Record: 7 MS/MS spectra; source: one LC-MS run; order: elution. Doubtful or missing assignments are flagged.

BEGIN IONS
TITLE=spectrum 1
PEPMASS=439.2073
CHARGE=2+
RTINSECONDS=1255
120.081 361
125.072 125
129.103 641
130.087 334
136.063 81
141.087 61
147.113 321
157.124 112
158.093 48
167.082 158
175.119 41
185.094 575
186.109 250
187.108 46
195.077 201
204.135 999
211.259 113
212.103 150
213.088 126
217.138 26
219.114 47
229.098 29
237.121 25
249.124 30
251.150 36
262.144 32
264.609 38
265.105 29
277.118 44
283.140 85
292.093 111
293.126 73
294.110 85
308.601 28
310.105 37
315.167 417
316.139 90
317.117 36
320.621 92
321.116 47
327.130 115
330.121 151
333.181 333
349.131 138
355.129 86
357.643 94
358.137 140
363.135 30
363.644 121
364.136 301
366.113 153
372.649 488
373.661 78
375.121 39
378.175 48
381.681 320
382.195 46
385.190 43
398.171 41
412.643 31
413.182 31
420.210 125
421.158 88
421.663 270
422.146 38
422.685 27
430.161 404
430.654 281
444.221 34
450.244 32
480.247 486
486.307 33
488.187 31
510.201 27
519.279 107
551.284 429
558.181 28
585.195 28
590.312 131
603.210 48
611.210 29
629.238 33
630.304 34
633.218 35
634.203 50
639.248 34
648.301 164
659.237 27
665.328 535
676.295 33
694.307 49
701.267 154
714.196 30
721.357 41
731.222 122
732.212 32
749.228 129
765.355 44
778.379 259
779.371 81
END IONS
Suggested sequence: DPNAFEGK
Confidence: 99%
Fragment annotation:
- 147.113: y1
- 204.135: y2
- 333.181: y3
- 480.247: y4
- 551.284: y5
- 665.328: y6
- 213.088: b2
- 327.130: b3
- 398.171: b4
- 129.103: y1-H2O
- 130.087: y1-NH3
- 187.108: y2-NH3
- 315.167: y3-H2O
- 648.301: y6-NH3
- 195.077: b2-H2O
- 310.105: b3-NH3
- 185.094: a2
- 212.103: int(PN)
- 219.114: int(AF)
- 249.124: int(FE-CO)
- 277.118: int(FE)
- 283.140: int(PNA)
- 120.081: imm F

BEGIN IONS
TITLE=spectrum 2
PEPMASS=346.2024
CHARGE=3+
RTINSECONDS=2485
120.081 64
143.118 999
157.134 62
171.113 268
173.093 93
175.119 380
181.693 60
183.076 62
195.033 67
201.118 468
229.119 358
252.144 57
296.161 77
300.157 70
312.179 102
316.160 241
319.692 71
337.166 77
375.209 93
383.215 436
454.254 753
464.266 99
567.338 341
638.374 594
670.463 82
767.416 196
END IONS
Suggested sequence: GLVEALAAHR
Confidence: 99%
Fragment annotation:
- 175.119: y1
- 312.179: y2
- 383.215: y3
- 454.254: y4
- 567.338: y5
- 638.374: y6
- 319.692: y6++
- 767.416: y7
- 171.113: b2
- 375.209: y7-H2O++
- 143.118: a2
- 229.119: int(VE)
- 300.157: int(VEA)

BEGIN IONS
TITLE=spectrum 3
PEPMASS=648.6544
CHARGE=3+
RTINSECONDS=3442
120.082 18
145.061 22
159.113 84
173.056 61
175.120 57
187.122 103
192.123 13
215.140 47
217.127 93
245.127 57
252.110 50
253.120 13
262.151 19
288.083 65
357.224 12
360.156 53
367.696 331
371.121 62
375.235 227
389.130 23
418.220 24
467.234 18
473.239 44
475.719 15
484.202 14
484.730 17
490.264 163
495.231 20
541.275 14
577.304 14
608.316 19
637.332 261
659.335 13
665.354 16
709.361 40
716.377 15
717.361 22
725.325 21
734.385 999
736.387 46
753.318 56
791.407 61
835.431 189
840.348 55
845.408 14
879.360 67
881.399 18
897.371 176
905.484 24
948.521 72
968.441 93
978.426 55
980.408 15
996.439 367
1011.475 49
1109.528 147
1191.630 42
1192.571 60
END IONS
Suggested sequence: DGDTINHSGVLTPFDLSR
Confidence: 99%
Fragment annotation:
- 175.120: y1
- 262.151: y2
- 375.235: y3
- 490.264: y4
- 637.332: y5
- 734.385: y6
- 367.696: y6++
- 835.431: y7
- 418.220: y7++
- 948.521: y8
- 1191.630: y11
- 173.056: b2
- 288.083: b3
- 389.130: b4
- 753.318: b7
- 840.348: b8
- 897.371: b9
- 996.439: b10
- 1109.528: b11
- 245.127: y2-NH3
- 357.224: y3-H2O
- 473.239: y4-NH3
- 716.377: y6-H2O
- 717.361: y6-NH3
- 371.121: b4-H2O
- 484.202: b5-H2O
- 879.360: b9-H2O
- 978.426: b10-H2O
- 1192.571: b12-H2O
- 145.061: a2
- 725.325: a7
- 968.441: a10
- 215.140: int(TI)
- 252.110: int(NH)
- 360.156: int(PFD)
- 120.082: imm F

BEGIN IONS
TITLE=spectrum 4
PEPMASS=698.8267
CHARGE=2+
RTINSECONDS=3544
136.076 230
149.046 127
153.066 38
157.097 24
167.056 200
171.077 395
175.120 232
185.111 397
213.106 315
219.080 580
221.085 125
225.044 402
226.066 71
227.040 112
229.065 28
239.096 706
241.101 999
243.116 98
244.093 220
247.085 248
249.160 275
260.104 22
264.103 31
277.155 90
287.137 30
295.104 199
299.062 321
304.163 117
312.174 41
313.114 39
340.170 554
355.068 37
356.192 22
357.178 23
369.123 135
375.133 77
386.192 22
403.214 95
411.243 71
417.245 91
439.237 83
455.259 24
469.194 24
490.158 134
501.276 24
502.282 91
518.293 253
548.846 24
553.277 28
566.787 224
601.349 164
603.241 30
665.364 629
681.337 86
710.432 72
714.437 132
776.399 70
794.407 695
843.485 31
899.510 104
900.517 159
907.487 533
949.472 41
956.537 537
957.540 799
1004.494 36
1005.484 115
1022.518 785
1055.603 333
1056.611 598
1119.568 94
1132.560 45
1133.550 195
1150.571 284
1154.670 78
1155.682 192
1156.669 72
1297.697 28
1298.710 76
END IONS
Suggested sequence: DMQDLEFTIER
Confidence: 99%
Fragment annotation:
- 175.120: y1
- 304.163: y2
- 417.245: y3
- 518.293: y4
- 665.364: y5
- 794.407: y6
- 907.487: y7
- 1022.518: y8
- 1150.571: y9
- 375.133: b3
- 490.158: b4
- 603.241: b5
- 287.137: y2-NH3
- 501.276: y4-NH3
- 776.399: y6-H2O
- 1004.494: y8-H2O
- 1005.484: y8-NH3
- 1132.560: y9-H2O
- 1133.550: y9-NH3
- 566.787: y9-H2O++
- 229.065: b2-H2O
- 219.080: a2
- 357.178: int(QDL)

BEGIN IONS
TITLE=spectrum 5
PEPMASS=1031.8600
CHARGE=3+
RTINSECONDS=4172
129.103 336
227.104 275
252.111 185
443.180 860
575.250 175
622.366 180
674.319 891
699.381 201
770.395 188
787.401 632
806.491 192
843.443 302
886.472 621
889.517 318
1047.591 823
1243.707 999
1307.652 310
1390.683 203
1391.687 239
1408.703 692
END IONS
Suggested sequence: LEAGLC[Carbamidomethyl]LHGQDITPETDPVSAGLTWAITK
Confidence: 60%
Close rivals: something else (40%)
Fragment annotation:
- 889.517: y8
- 1047.591: y10
- 1243.707: y12
- 622.366: y12++
- 843.443: y16++
- 1390.683: y26++
- 1307.652: b12
- 1408.703: b13
- 129.103: y1-H2O
- 1391.687: b13-NH3
- 227.104: int(PE)
- 443.180: int(PETD)

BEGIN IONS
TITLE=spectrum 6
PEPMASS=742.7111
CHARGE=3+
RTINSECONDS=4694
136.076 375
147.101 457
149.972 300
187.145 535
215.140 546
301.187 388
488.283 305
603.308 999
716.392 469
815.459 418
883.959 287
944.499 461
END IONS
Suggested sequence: TIAPYTLEETYEVLDAIER
Confidence: 90%
Fragment annotation:
- 488.283: y4
- 603.308: y5
- 716.392: y6
- 815.459: y7
- 944.499: y8
- 215.140: b2
- 187.145: a2
- 136.076: imm Y

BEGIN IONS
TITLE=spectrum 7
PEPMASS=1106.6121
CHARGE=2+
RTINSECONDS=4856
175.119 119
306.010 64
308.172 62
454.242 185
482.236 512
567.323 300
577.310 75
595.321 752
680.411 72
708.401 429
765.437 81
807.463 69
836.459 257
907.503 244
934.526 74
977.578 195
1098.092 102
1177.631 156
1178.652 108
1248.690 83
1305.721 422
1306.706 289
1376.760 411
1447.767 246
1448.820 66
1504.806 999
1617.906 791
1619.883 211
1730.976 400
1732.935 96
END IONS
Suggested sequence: SSIGHLLGAAGAAEAVFSTLAIR
Confidence: 99%
Fragment annotation:
- 175.119: y1
- 807.463: y7
- 977.578: y9
- 1248.690: y12
- 1305.721: y13
- 1376.760: y14
- 1447.767: y15
- 1504.806: y16
- 1617.906: y17
- 1730.976: y18
- 934.526: y19++
- 482.236: b5
- 595.321: b6
- 708.401: b7
- 765.437: b8
- 836.459: b9
- 907.503: b10
- 577.310: b6-H2O
- 454.242: a5
- 567.323: a6
- 680.411: a7
- 1098.092: precursor-NH3++
- 308.172: int(IGH)

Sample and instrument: The biological source of the sample is Brucella abortus. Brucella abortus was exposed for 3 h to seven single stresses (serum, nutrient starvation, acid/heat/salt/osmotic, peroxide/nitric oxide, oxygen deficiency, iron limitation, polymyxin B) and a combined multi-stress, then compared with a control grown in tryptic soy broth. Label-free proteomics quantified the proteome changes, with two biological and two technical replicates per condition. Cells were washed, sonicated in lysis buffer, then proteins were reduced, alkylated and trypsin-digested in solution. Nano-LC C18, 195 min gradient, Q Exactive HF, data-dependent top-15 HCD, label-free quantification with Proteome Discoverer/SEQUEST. Conditions of this sample: strain: 104-M; material: cells. The peptides result from digestion with trypsin.